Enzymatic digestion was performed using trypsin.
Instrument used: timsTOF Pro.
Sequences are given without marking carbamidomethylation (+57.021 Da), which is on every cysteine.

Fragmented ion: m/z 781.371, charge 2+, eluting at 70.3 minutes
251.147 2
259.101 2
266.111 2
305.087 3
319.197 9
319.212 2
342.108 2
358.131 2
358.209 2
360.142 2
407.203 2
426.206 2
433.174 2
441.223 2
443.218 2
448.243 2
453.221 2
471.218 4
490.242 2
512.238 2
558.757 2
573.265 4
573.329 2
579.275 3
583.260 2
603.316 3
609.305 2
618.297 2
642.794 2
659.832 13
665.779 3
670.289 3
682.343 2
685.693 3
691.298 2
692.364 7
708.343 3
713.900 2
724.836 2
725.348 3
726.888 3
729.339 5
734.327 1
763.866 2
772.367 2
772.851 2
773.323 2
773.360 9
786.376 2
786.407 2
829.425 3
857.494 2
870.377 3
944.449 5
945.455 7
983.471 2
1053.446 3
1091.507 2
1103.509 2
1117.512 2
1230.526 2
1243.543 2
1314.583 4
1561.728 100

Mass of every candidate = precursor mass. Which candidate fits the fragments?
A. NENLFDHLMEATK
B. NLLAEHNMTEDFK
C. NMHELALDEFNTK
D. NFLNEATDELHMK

Chosen: A (NENLFDHLMEATK). b and y ions matched in the spectrum: 15 for A, 0 for B, 2 for C and 4 for D.

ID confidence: almost certain, 99%
Fragment ions: y3 at 319.197; y4 at 448.243; y5 at 579.275; y6 at 692.364; y7 at 829.425; y8 at 944.449; y9 at 1091.507; y11++ at 659.832; b3 at 358.131; b4 at 471.218; b5 at 618.297; b7 at 870.377; b8 at 983.471; b10 at 1243.543; b11 at 1314.583; prec-H2O++ at 772.367; prec-NH3++ at 772.851; prec at 1561.728; int MEAT at 433.174